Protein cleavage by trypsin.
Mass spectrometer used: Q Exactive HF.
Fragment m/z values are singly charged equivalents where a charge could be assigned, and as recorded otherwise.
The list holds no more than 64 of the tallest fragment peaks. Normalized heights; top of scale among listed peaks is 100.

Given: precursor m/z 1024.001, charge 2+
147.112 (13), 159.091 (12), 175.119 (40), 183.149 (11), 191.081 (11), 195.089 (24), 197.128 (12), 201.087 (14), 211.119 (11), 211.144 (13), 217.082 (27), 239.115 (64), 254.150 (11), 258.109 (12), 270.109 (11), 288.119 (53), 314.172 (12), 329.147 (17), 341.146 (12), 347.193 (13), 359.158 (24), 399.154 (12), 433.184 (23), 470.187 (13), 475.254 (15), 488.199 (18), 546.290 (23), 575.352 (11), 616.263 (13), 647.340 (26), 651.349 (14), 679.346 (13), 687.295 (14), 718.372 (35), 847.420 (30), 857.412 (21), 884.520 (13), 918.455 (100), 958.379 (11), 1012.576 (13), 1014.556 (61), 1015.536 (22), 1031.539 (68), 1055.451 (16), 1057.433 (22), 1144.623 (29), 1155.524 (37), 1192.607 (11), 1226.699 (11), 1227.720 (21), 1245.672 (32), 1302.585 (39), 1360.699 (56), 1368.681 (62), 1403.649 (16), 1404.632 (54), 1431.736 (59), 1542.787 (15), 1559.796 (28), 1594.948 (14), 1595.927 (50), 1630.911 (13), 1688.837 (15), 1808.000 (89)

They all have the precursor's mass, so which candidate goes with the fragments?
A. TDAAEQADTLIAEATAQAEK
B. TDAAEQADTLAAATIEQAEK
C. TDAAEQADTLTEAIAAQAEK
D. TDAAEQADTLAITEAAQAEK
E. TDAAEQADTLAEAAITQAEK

TDAAEQADTLIAEATAQAEK (A). Matched b and y fragment ions: 21 for A, 16 for B, 17 for C, 18 for D and 16 for E.

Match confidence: 90%
Identified fragments: y1 = 147.112 | internal AE = 201.087 | b2 = 217.082 | internal EQ = 258.109 | b3-H2O = 270.109 | b3 = 288.119 | internal IAE = 314.172 | internal AEQ = 329.147 | b4-H2O = 341.146 | y3 = 347.193 | b4 = 359.158 | b5-H2O = 470.187 | y4 = 475.254 | b5 = 488.199 | y5 = 546.290 | b6 = 616.263 | y6 = 647.340 | b7 = 687.295 | y7 = 718.372 | y8 = 847.420 | y9 = 918.455 | y10 = 1031.539 | y11 = 1144.623 | y12 = 1245.672 | y13 = 1360.699 | y14 = 1431.736 | y15 = 1559.796 | y16 = 1688.837